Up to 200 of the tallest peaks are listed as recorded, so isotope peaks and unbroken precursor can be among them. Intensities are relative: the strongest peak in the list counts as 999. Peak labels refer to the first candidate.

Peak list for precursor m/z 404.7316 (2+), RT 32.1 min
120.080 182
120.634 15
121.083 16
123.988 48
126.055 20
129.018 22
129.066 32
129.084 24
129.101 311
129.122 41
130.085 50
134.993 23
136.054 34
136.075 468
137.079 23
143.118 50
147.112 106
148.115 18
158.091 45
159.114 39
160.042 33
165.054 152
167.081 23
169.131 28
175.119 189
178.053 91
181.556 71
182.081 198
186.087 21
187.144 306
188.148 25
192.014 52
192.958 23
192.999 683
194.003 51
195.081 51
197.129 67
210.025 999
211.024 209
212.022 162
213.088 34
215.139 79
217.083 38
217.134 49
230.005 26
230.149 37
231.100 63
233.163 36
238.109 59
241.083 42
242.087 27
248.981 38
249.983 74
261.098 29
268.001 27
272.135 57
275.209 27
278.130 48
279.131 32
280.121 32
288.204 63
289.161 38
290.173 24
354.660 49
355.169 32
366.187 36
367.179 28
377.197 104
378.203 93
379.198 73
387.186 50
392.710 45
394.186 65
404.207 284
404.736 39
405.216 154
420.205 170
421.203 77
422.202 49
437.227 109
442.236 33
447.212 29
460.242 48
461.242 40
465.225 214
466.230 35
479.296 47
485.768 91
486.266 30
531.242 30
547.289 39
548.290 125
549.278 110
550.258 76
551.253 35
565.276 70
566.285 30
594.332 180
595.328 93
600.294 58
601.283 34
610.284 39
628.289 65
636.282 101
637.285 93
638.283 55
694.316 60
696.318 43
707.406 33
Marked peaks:
m/z 120.080: imm. F
m/z 121.083: imm. F+i
m/z 129.101: y1-H2O
m/z 130.085: y1-NH3
m/z 147.112: y1
m/z 148.115: y1+i
m/z 187.144: a2
m/z 188.148: a2+i
m/z 197.129: b2-H2O
m/z 215.139: b2
m/z 275.209: y2
m/z 387.186: b4
m/z 479.296: y4
m/z 707.406: y6
Proposed peptide: TLDGFKK
Probability: 0.90
Other candidates: none close
Molecular formula: C37H61N9O11
Calculated monoisotopic mass: 807.4491 Da
Error: -0.5 ppm
Bonds covered: 6 of 6
From protein: Protein disulfide-isomerase (P4HB, P07237)
Taxon: Homo sapiens

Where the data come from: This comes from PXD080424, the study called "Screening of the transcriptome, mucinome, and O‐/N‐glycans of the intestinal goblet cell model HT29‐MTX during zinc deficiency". The sample under study is from Homo sapiens. Digestion was done with trypsin. Spectra were acquired by HCD fragmentation; the instrument was Orbitrap Eclipse.